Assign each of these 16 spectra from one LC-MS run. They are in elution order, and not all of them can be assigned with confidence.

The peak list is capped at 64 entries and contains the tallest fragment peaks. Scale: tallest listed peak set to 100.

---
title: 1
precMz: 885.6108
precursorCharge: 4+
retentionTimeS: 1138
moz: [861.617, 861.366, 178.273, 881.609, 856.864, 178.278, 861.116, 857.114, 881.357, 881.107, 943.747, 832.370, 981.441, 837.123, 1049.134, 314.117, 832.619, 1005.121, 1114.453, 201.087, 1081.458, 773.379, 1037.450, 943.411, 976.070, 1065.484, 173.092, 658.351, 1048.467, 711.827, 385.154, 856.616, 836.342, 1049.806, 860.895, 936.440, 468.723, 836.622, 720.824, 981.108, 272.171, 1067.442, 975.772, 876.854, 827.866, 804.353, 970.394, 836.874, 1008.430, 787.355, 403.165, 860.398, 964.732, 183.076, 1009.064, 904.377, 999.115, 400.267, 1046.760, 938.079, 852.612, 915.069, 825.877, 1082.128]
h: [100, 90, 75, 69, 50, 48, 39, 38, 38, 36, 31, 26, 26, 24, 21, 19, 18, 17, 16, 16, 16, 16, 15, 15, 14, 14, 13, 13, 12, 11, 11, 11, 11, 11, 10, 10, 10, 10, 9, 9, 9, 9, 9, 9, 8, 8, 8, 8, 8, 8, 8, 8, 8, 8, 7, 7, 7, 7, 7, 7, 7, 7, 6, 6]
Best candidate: EAMAISEHNVKDDS[+79.9663]DLS[+79.9663]DKDNEYDEEKPR, 0.40 or EAMAIS[+79.9663]EHNVKDDSDLS[+79.9663]DKDNEYDEEKPR, 0.35 or EAMAIS[+79.9663]EHNVKDDS[+79.9663]DLSDKDNEYDEEKPR, 0.10
Same sequence; the site is what is uncertain.
Protein's organism: Saccharomyces cerevisiae
Fragment ions for the first candidate:
y2: 272.171
y3: 400.267
y5: 658.351
y6: 773.379
y7: 936.440
y7++: 468.723
y8: 1065.484
y11++: 711.827
b2: 201.087
b4: 403.165
b13++: 720.824
y8-NH3: 1048.467
y14-H3PO4++: 860.398
b2-H2O: 183.076
b3-H2O: 314.117
b4-H2O: 385.154
a2: 173.092
precursor-H3PO4++++: 861.116
precursor-H2O++++: 881.107
precursor-NH3++++: 881.357
y14-H3PO4++ 13C: 860.895
precursor-H3PO4++++ 13C: 861.366
precursor-H3PO4++++ 13C2: 861.617
precursor-NH3++++ 13C: 881.609

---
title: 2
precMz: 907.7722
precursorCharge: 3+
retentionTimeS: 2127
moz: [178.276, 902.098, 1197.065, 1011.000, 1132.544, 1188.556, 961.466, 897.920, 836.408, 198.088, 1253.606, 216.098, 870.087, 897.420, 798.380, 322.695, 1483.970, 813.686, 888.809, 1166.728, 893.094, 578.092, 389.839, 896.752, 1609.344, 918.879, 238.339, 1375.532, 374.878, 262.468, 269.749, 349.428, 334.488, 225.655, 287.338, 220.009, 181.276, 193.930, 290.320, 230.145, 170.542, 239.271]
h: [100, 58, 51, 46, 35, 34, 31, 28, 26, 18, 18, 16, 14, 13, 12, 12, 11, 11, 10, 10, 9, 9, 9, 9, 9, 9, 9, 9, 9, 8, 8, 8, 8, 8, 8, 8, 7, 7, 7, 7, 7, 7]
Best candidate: NTIENEVKDDVYVNEEADEAIRR, 0.90
Mods: none | Theoretical neutral mass: 2720.2889 Da | Mass error: +2.1 ppm | Explained intensity: 47% | Protein's organism: Saccharomyces cerevisiae
Fragment ions:
y5++: 322.695
y15++: 897.420
y16++: 961.466
y17++: 1011.000
y19++: 1132.544
y20++: 1197.065
y20+++: 798.380
y21++: 1253.606
b2: 216.098
y20-NH3++: 1188.556
b2-H2O: 198.088
precursor-NH3+++: 902.098

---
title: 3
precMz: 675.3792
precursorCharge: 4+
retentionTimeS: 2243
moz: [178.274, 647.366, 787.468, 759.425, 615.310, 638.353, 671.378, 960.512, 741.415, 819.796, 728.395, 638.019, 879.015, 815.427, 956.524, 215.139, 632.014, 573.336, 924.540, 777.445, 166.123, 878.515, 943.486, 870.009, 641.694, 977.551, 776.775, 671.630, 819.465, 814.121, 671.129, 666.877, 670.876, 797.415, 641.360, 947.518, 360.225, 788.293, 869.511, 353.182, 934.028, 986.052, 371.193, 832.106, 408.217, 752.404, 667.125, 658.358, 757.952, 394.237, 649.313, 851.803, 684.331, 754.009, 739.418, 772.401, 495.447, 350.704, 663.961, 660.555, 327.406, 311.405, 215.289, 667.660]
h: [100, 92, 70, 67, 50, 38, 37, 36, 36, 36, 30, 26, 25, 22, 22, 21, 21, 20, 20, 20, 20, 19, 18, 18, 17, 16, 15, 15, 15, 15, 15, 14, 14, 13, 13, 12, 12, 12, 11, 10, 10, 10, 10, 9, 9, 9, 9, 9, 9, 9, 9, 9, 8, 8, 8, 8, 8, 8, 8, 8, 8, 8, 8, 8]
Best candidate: not identified

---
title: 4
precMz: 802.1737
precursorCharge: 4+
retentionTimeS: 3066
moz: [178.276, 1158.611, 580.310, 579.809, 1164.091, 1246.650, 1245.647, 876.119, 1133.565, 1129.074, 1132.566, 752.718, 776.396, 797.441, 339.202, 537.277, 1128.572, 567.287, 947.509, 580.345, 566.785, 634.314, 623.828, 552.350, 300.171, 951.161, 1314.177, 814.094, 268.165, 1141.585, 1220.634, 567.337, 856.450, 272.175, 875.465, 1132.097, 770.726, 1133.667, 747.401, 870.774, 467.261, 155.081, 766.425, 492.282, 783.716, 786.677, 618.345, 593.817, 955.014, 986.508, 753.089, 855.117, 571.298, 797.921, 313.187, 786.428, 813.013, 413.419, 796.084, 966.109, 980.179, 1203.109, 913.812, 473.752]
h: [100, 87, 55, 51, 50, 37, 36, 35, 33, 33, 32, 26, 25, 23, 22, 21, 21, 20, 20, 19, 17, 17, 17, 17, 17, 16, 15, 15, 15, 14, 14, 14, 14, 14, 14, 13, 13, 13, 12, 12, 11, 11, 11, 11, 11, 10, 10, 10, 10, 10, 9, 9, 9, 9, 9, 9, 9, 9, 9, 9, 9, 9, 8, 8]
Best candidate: GPLAQIWLASNM[+15.9949]SNIPRGSVIQTHIAESAK, 0.90
Mods: oxidation on M12 | Theoretical neutral mass: 3204.6714 Da | Mass error: -1.8 ppm | Explained intensity: 33% | Protein's organism: Saccharomyces cerevisiae
Fragment ions:
y6: 618.345
y8: 856.450
y15++: 797.441
y21++: 1128.572
y21+++: 752.718
y22++: 1164.091
y22+++: 776.396
y23++: 1220.634
y23+++: 814.094
y24+++: 876.119
y25+++: 913.812
y27+++: 980.179
b2: 155.081
b3: 268.165
b4: 339.202
b5: 467.261
b6: 580.345
b7: 766.425
y22-CH4SO++: 1132.097
a6: 552.350
precursor-NH3++++: 797.921
internal-LAQ: 313.187
y21++ 13C: 1129.074

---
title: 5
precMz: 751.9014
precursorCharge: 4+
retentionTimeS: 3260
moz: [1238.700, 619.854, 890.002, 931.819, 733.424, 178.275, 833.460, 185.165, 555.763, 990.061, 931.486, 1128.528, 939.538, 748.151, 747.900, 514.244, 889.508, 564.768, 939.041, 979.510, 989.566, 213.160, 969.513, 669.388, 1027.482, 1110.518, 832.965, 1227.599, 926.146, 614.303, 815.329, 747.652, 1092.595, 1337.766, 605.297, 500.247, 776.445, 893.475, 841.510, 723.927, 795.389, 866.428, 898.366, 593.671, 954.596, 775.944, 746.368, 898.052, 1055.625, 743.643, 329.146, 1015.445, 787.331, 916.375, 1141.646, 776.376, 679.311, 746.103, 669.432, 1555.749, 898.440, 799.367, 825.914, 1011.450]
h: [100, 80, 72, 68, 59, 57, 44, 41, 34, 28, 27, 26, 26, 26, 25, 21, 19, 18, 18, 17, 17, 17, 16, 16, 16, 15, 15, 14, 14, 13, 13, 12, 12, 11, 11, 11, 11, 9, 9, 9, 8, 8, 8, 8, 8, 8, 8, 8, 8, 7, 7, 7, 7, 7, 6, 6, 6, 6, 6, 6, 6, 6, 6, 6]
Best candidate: VLDERGNNETVLNNVVPPKEDLDALLK, 0.90
Mods: none | Theoretical neutral mass: 3003.5877 Da | Mass error: -3.7 ppm | Explained intensity: 61% | Protein's organism: Saccharomyces cerevisiae
Fragment ions:
y10: 1141.646
y11: 1238.700
y11++: 619.854
y12: 1337.766
y12++: 669.388
y14++: 775.944
y15++: 832.965
y16++: 889.508
y17++: 939.041
y18++: 989.566
y25+++: 931.486
b2: 213.160
b8: 898.440
b9: 1027.482
b9++: 514.244
b10: 1128.528
b10++: 564.768
b11: 1227.599
b11++: 614.303
b10-H2O: 1110.518
b10-H2O++: 555.763
b11-H2O++: 605.297
b14-NH3++: 776.376
b15-NH3++: 825.914
a2: 185.165
precursor-NH3++++: 747.652
precursor-NH3++++ 13C: 747.900
precursor-NH3++++ 13C2: 748.151
y14++ 13C: 776.445
y25+++ 13C: 931.819
y17++ 13C: 939.538
y18++ 13C: 990.061

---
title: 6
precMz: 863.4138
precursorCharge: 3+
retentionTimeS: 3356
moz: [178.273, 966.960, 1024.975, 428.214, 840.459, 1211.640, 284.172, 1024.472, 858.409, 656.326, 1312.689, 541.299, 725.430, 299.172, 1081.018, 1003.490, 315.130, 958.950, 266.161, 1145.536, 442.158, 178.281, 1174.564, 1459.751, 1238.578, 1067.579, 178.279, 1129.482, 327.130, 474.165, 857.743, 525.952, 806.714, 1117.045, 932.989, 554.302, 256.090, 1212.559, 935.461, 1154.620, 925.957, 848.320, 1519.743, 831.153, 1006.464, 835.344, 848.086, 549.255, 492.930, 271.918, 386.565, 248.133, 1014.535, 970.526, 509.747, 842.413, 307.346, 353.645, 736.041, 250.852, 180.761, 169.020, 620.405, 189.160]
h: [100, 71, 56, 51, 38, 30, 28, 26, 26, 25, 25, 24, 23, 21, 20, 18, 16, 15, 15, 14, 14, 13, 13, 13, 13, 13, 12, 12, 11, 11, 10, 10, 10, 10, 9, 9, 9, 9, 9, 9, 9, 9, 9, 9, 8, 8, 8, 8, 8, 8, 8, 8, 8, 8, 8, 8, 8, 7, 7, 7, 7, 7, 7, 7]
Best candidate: IGQEIDPNDM[+15.9949]FTGSNIDTLNIHK, 0.98
Mods: oxidation on M10 | Theoretical neutral mass: 2587.2224 Da | Mass error: -1.1 ppm | Explained intensity: 57% | Protein's organism: Saccharomyces cerevisiae
Fragment ions:
y2: 284.172
y6: 725.430
y7: 840.459
y9: 1067.579
y10: 1154.620
y11: 1211.640
y12: 1312.689
y13: 1459.751
y17++: 966.960
y18++: 1024.472
y19++: 1081.018
y20++: 1145.536
y21+++: 806.714
b3: 299.172
b4: 428.214
b5: 541.299
b6: 656.326
b10: 1129.482
y2-H2O: 266.161
b22-H2O++: 1212.559
precursor-NH3+++: 857.743
internal-GQE: 315.130
internal-DPN: 327.130
internal-DPND: 442.158
internal-PNDM[+15.9949]: 474.165
y18++ 13C: 1024.975

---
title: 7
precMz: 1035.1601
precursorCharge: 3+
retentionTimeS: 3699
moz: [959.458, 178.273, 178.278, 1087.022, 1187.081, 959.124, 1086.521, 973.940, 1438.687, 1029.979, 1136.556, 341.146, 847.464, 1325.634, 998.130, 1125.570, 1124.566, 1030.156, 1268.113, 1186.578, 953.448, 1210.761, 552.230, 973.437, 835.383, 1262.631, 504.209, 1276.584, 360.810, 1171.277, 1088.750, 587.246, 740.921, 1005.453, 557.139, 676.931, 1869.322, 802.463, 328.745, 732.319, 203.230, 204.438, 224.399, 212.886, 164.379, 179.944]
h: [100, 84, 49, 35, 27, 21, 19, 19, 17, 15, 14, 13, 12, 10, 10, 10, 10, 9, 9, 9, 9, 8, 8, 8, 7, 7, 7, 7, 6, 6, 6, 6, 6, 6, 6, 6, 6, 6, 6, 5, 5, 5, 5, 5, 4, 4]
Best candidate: IDPENYTVIIYNDEYHNYSQATTALR, 0.90
Mods: none | Theoretical neutral mass: 3102.4571 Da | Mass error: +0.5 ppm | Explained intensity: 25% | Protein's organism: Saccharomyces cerevisiae
Fragment ions:
y8: 847.464
y10: 1124.566
y16++: 973.437
y17++: 1029.979
y18++: 1086.521
y20++: 1186.578
y21++: 1268.113
y24+++: 959.124
b6: 732.319
b5-NH3: 552.230
y18++ 13C: 1087.022
y10 13C: 1125.570

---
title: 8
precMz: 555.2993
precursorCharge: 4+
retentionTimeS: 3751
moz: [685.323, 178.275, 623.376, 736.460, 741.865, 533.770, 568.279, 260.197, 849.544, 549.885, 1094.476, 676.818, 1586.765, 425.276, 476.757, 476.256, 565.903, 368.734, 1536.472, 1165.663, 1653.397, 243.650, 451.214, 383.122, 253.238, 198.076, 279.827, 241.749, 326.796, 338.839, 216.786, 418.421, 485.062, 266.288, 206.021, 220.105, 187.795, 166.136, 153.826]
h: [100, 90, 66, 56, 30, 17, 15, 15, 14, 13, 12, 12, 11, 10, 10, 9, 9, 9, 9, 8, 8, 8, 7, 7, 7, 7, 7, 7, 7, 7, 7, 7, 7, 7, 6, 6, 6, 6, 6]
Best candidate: KFPHVLNDDSTDIISYLIK, 0.90
Mods: none | Theoretical neutral mass: 2217.1681 Da | Mass error: -0.0 ppm | Explained intensity: 55% | Protein's organism: Saccharomyces cerevisiae
Fragment ions:
y2: 260.197
y5: 623.376
y6: 736.460
y6++: 368.734
y7: 849.544
y7++: 425.276
b8++: 476.256
b9++: 533.770
b12++: 685.323
b13++: 741.865
b10-H2O++: 568.279
b8++ 13C: 476.757

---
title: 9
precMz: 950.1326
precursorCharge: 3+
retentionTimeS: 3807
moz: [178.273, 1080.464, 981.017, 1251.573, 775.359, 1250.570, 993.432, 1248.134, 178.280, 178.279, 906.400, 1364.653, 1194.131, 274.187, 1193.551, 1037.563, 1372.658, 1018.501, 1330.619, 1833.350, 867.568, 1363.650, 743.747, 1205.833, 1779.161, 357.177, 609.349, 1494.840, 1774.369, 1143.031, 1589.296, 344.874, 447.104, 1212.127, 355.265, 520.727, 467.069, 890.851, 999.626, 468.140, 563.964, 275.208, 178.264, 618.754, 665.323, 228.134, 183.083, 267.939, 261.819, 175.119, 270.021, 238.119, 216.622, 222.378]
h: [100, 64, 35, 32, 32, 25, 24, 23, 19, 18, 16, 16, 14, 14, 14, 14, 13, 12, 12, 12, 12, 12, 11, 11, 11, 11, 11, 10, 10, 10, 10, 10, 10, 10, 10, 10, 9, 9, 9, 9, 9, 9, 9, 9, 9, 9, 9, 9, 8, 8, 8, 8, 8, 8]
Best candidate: FKPAYSSNIYNSLLGISSMGDEAEVR, 0.90
Mods: none | Theoretical neutral mass: 2847.3749 Da | Mass error: +0.4 ppm | Explained intensity: 32% | Protein's organism: Saccharomyces cerevisiae
Fragment ions:
y1: 175.119
y2: 274.187
y7: 775.359
y8: 906.400
y9: 993.432
y10: 1080.464
y11: 1193.551
y12: 1250.570
y13: 1363.650
b12: 1372.658
y12 13C: 1251.573
y13 13C: 1364.653

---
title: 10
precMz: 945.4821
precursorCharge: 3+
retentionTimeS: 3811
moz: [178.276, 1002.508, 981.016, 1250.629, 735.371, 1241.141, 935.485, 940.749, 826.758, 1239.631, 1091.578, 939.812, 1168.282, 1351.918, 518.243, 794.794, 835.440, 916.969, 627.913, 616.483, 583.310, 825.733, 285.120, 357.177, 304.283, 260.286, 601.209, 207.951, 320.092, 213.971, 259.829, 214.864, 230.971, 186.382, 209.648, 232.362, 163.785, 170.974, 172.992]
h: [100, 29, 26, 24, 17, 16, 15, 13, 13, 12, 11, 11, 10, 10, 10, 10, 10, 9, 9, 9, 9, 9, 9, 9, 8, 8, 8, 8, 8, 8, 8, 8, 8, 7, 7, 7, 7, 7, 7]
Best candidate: KINEPC[+57.0215]FLPGTVEVSDLTVSC[+57.0215]ELVK, 0.60
Fragment ions:
y6: 735.371
y8: 935.485
y11: 1250.629
y17++: 916.969
b8: 1002.508
precursor-NH3+++: 939.812
internal-INE: 357.177
internal-PC[+57.0215]FL: 518.243
internal-PGTVEV: 583.310

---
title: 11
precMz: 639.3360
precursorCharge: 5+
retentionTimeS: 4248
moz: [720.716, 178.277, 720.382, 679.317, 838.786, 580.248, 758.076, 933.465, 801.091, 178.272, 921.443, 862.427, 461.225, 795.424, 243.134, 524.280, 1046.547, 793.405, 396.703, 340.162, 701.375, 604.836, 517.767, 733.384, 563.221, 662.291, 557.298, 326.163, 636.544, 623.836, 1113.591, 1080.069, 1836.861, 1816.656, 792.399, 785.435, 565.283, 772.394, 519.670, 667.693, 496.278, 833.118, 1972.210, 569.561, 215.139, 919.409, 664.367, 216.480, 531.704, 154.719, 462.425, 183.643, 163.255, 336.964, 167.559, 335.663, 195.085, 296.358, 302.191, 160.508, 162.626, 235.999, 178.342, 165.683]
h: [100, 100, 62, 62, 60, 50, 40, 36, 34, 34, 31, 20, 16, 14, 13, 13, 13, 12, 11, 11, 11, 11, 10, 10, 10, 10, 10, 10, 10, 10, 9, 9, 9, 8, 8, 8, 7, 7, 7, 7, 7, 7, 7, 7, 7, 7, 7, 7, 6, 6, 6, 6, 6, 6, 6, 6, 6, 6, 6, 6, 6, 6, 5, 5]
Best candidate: QHENAVLELGTVQREIESLIAEETNNKK, 0.90
Mods: none | Theoretical neutral mass: 3191.6422 Da | Mass error: +0.4 ppm | Explained intensity: 61% | Protein's organism: Saccharomyces cerevisiae
Fragment ions:
y6: 733.384
y7: 862.427
y8: 933.465
y9: 1046.547
y11++: 623.836
y17+++: 667.693
y18+++: 701.375
y19++: 1080.069
y19+++: 720.382
y20+++: 758.076
y21+++: 801.091
y22+++: 838.786
b5: 580.248
b6: 679.317
b6++: 340.162
b7: 792.399
b7++: 396.703
b8: 921.443
b8++: 461.225
b9++: 517.767
b5-NH3: 563.221
b6-NH3: 662.291
internal-LE-CO: 215.139
internal-LE: 243.134
y19+++ 13C: 720.716

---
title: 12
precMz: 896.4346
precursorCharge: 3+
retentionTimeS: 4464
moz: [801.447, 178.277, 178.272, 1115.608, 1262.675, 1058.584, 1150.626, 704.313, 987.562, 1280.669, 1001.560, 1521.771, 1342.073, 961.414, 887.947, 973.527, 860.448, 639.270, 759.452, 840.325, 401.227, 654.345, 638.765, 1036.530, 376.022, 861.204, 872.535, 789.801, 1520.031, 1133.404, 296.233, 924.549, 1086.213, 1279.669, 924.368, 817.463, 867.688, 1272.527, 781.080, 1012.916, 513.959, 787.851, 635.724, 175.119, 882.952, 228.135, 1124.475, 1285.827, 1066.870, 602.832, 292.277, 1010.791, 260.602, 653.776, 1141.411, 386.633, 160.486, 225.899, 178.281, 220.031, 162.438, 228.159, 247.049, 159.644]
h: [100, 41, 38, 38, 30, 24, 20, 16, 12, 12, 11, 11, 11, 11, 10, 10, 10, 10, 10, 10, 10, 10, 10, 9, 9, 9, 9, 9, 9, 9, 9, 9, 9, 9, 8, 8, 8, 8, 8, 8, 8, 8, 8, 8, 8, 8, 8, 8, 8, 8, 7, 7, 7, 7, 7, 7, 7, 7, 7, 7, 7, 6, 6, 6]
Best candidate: M[+15.9949]NNGGVVTGDYTSLFGGSIPSIESIR, 0.90
Mods: oxidation on M1 | Theoretical neutral mass: 2686.2908 Da | Mass error: -3.3 ppm | Explained intensity: 30% | Protein's organism: Saccharomyces cerevisiae
Fragment ions:
y1: 175.119
y7: 801.447
y7++: 401.227
y9: 1001.560
y10: 1058.584
y11: 1115.608
y12: 1262.675
b10: 961.414
b11: 1124.475

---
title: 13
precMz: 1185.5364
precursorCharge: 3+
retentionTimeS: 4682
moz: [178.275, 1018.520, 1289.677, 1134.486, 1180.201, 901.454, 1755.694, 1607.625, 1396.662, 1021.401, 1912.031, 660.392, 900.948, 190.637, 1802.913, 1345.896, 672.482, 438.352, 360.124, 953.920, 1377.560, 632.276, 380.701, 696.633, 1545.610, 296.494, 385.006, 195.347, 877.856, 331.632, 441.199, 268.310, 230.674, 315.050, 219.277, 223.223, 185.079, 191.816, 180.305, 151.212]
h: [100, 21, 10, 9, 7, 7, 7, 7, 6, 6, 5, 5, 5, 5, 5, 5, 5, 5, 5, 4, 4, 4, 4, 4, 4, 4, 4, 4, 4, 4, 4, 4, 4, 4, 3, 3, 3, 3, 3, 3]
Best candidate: NFDTHENYIQDDDFPLDDAGTIGWDLGITEK, 0.90
Mods: none | Theoretical neutral mass: 3553.5798 Da | Mass error: +2.1 ppm | Explained intensity: 27% | Protein's organism: Saccharomyces cerevisiae
Fragment ions:
y6: 660.392
y9: 1018.520
y12: 1289.677
y17++: 900.948
b8: 1021.401
b9: 1134.486
b11: 1377.560
b13: 1607.625
b14++: 877.856
internal-PLDD: 441.199
y17++ 13C: 901.454

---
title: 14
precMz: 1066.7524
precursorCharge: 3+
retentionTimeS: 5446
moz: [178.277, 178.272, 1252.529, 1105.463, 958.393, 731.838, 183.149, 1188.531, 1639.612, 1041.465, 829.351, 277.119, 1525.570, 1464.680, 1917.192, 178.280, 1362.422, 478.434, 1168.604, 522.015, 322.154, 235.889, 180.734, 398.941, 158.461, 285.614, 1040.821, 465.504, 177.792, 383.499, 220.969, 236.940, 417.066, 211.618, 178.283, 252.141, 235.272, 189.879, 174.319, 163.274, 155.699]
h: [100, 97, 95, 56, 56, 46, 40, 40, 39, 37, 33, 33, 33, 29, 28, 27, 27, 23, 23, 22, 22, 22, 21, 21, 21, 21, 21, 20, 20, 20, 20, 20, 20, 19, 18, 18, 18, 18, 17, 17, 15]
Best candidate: EFIS[+79.9663]DSEDDEDLM[+15.9949]NPIFFENETYM[+15.9949]R, 0.60 or EFISDS[+79.9663]EDDEDLM[+15.9949]NPIFFENETYM[+15.9949]R, 0.30
Same sequence; the site is what is uncertain.
Protein's organism: Saccharomyces cerevisiae
Fragment ions for the first candidate:
y2: 322.154
y6: 829.351
y7: 958.393
y8: 1105.463
y9: 1252.529
y11++: 731.838
b2: 277.119
b11: 1362.422
y8-CH4SO: 1041.465
y9-CH4SO: 1188.531

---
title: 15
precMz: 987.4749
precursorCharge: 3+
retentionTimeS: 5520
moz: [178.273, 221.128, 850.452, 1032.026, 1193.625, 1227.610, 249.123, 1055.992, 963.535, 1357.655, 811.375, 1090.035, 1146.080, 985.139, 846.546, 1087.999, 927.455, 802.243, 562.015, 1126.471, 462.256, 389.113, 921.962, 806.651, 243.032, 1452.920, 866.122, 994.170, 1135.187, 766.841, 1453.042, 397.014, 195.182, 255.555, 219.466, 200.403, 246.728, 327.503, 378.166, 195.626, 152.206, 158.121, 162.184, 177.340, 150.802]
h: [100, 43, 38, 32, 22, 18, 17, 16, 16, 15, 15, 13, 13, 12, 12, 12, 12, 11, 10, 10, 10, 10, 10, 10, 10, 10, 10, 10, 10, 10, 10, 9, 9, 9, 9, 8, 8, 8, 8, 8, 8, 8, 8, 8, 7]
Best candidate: TFEEYLDPINHNFFTEITSSISDIK, 0.90
Mods: none | Theoretical neutral mass: 2959.4127 Da | Mass error: -3.3 ppm | Explained intensity: 35% | Protein's organism: Saccharomyces cerevisiae
Fragment ions:
y4: 462.256
y8: 850.452
y9: 963.535
y11: 1193.625
y18++: 1032.026
y20++: 1146.080
y21++: 1227.610
b2: 249.123
b3: 378.166
b17++: 1055.992
a2: 221.128

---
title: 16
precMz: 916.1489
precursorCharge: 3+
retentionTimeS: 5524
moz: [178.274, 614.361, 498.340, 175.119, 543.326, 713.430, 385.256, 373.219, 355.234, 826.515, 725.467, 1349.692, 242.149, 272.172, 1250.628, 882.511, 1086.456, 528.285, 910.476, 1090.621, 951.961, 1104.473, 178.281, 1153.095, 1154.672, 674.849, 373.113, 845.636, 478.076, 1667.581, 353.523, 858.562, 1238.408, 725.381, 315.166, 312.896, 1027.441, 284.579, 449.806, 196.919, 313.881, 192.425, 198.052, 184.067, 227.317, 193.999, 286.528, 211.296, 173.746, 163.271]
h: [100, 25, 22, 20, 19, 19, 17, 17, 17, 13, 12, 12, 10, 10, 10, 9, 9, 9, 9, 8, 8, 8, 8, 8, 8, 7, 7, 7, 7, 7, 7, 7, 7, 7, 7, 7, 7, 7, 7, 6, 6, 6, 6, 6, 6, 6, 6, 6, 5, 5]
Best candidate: QLLPM[+15.9949]VLASIDENTDTYLVAGLTPR, 0.90
Mods: oxidation on M5 | Theoretical neutral mass: 2745.4259 Da | Mass error: -0.4 ppm | Explained intensity: 32% | Protein's organism: Saccharomyces cerevisiae
Fragment ions:
y1: 175.119
y2: 272.172
y3: 373.219
y5: 543.326
y6: 614.361
y7: 713.430
y8: 826.515
y10: 1090.621
b2: 242.149
b3: 355.234
b8: 882.511
precursor-NH3+++: 910.476
internal-PM[+15.9949]VLA: 528.285

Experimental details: Source species: Saccharomyces cerevisiae. Crosslinking mass spectrometry of purified Saccharomyces cerevisiae cohesin mixed with the replication fork factors Tof1-Csm3 and Chl1, with or without Mrc1, was used to map direct protein contacts between replisome components and cohesin. Crosslinked peptides were enriched by size exclusion chromatography fractionation before LC-MS. The sample: material: purified proteins (cohesin, Tof1-Csm3, Chl1); treatment: with Mrc1; extract: size exclusion chromatography crosslink enrichment; fraction: SEC fraction 7. Enzyme: trypsin. Measurements were performed with Orbitrap Fusion Lumos as the instrument.